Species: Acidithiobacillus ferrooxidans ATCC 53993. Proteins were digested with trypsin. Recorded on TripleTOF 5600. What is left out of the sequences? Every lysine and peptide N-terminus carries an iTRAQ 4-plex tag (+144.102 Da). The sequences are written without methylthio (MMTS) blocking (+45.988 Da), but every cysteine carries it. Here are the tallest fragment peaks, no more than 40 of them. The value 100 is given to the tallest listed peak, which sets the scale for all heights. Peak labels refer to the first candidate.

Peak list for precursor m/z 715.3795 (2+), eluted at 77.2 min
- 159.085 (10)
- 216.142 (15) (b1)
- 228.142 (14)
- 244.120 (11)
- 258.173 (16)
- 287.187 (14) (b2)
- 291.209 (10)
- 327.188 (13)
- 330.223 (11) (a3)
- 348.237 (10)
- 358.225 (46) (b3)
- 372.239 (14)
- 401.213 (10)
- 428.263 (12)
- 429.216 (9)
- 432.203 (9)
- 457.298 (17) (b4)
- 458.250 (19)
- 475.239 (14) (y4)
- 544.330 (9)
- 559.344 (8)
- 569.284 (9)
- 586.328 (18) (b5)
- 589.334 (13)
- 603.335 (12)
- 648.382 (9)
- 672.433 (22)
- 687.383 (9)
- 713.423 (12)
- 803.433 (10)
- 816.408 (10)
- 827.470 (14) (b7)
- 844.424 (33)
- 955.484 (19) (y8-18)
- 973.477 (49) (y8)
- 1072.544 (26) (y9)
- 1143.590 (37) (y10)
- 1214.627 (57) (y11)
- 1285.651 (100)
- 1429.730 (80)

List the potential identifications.
AAAVEQLQGWGR
ID confidence: firm
Lower-ranked matches: -

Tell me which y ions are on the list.
y4, y8, y9, y10 and y11.